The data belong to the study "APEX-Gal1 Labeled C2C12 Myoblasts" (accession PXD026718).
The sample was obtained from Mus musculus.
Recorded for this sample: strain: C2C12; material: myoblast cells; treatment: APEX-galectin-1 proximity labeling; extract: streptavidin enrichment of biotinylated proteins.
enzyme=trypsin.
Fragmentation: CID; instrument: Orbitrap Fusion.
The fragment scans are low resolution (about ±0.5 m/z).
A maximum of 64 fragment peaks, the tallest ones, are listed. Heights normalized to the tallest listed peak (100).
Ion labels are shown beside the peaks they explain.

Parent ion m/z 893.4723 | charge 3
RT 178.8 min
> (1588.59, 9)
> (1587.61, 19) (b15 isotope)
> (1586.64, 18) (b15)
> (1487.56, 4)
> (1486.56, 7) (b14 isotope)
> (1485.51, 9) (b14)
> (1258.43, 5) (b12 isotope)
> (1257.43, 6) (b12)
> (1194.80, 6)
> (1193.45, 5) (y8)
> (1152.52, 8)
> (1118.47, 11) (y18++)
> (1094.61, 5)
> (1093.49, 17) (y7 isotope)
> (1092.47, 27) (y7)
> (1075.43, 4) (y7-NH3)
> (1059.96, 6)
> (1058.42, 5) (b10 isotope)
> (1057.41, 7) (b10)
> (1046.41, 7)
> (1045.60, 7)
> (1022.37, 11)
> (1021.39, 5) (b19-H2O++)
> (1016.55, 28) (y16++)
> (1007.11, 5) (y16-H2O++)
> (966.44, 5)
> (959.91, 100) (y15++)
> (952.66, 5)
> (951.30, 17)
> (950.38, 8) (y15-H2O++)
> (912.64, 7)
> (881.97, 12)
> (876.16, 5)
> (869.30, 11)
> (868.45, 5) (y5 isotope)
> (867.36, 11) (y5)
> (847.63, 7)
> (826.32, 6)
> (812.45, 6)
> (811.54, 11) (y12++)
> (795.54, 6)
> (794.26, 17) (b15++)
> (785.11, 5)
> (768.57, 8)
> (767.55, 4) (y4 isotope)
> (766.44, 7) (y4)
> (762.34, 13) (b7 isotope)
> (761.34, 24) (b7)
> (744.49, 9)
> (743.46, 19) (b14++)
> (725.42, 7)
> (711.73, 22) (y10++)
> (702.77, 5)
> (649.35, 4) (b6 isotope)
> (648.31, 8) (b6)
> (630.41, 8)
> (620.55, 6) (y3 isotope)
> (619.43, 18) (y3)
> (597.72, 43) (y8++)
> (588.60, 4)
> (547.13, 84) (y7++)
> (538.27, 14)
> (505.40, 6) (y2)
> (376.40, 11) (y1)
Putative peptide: SWGLGFLPQASIDLTPQTFNEK[TMT6plex]
Est. probability: 0.99
Could also be: n/a
Theoretical neutral mass: 2677.3955 Da | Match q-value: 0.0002 | Source protein: DnaJ homolog subfamily C member 10 (Dnajc10, Q9DC23) | Protein positions: 662-683 | Protein's organism: Mus musculus | Measured neutral mass: 2677.395 Da | Order not shown by the fragments: S1-L4, G5-F6, P8-A10, S11-I12, D13-L14, P16-Q17